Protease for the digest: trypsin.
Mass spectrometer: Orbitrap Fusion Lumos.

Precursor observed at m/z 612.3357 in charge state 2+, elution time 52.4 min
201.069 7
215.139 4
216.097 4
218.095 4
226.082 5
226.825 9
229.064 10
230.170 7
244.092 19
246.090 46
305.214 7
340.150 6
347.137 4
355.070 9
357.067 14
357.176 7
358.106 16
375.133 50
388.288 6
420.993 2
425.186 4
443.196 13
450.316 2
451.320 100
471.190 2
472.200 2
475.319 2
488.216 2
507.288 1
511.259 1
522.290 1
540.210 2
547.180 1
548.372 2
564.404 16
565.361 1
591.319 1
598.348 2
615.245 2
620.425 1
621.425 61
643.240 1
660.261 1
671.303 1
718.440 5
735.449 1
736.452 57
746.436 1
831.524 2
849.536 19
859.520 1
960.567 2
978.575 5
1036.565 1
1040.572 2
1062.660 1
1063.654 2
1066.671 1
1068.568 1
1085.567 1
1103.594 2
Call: MNELDGIK(+304.21)
Assignment confidence: 99%
Formula: C46[13C]7H91N11[15N]2O17S
Calculated monoisotopic mass: 1222.6552 Da
Share of listed intensity explained: 79%
Cleavages seen: 6 of 7
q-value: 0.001
Precursor neutral mass: 1222.657 Da
Stretches of unproven order: M1-N2
Annotated peaks: 216.097 int NE-CO; 218.095 a2; 226.082 int NE-H2O; 229.064 b2-NH3; 244.092 int NE; 246.090 b2; 305.214 intact tag; 347.137 a3; 357.176 int NEL; 358.106 b3-NH3; 375.133 b3; 451.320 y1; 471.190 b4-NH3; 472.200 int NELD; 488.216 b4; 564.404 y2; 621.425 y3; 643.240 b6-NH3; 660.261 b6; 718.440 y4-H2O; 736.452 y4; 831.524 y5-H2O; 849.536 y5; 960.567 y6-H2O; 978.575 y6